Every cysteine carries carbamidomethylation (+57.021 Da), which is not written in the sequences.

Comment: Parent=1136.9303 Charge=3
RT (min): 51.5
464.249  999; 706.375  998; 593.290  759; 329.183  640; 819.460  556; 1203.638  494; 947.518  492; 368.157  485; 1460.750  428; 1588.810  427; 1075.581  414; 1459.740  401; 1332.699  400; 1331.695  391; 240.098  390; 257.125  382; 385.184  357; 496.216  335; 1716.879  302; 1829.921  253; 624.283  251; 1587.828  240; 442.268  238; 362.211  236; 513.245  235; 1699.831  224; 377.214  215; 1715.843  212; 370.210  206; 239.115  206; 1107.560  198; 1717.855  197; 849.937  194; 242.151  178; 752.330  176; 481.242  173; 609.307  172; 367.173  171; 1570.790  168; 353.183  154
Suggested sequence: SLQIQQQQQQQQLLQQQ[+0.9840]QQQQILESTTR (45%); SLQIQQQQQQQQLLQQ[+0.9840]QQQQQILESTTR (20%); SLQIQQQQQQQQLLQ[+0.9840]QQQQQQILESTTR (10%); SLQIQQQQQQQQLLQQQQ[+0.9840]QQQILESTTR (10%)
Fragment annotation, assuming the first:
| m/z | ion |
|---|---|
| 464.249 | y4 |
| 706.375 | y6 |
| 593.290 | y5 |
| 329.183 | b3 |
| 819.460 | y7 |
| 1203.638 | y10 |
| 947.518 | y8 |
| 1460.750 | y12 |
| 1588.810 | y13 |
| 1075.581 | y9 |
| 1332.699 | y11 13C |
| 1331.695 | y11 |
| 257.125 | internal-QQ |
| 385.184 | internal-QQQ |
| 442.268 | b4 |
| 513.245 | internal-QQQQ |
| 1699.831 | y14-17 |
| 377.214 | y3 |
| 370.210 | internal-QIQ |
| 849.937 | y14-18^2+ |
| 242.151 | internal-LQ |
| 1570.790 | y13-18 |

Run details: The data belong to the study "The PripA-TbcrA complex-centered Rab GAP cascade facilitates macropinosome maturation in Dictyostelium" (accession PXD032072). The sample derives from Dictyostelium discoideum. The proteins were cleaved with trypsin. Note that the data were acquired on Q Exactive with HCD fragmentation.